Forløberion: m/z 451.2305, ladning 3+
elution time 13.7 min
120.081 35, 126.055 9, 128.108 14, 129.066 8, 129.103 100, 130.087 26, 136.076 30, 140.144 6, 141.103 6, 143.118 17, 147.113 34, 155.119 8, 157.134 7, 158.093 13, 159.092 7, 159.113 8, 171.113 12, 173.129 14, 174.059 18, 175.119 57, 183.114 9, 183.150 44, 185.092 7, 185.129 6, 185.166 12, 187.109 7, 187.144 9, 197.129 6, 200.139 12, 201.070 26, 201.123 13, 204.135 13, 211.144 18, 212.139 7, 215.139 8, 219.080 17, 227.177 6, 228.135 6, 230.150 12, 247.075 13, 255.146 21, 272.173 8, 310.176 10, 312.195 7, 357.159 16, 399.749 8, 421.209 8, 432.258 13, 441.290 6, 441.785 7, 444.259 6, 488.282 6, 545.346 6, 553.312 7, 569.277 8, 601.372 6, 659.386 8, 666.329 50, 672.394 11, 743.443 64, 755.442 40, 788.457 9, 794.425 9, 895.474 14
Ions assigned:
129.103,y1-H2O
130.087,y1-NH3
136.076,Y immonium
147.113,y1
219.080,a2
247.075,b2
310.176,y2
312.195,internal-PLT
357.159,internal-PMQ
421.209,y3-NH3
553.312,y9^2+
569.277,y4
666.329,y5
794.425,y6
895.474,y7
Sequence: MDPLTKPMQYK 0.99
Modifications: none | Calculated monoisotopic mass: 1350.6676 Da | Precursor mass error: +1.5 ppm | From protein: Ubiquitin carboxyl-terminal hydrolase 15 (USP15, Q9Y4E8) | Organism: Homo sapiens | Order not fixed by the main ion series: M1-D2, P3-L4, M8-Q9

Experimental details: The specimen is from Homo sapiens. Sample details: strain: Panc-1; material: pancreatic ductal adenocarcinoma cells; treatment: pull-down with bait Flag-PAI-1; extract: anti-Flag immunoprecipitate. Proteolysis was carried out with trypsin. Fragmentation was carried out by HCD, with Q Exactive Plus as the instrument.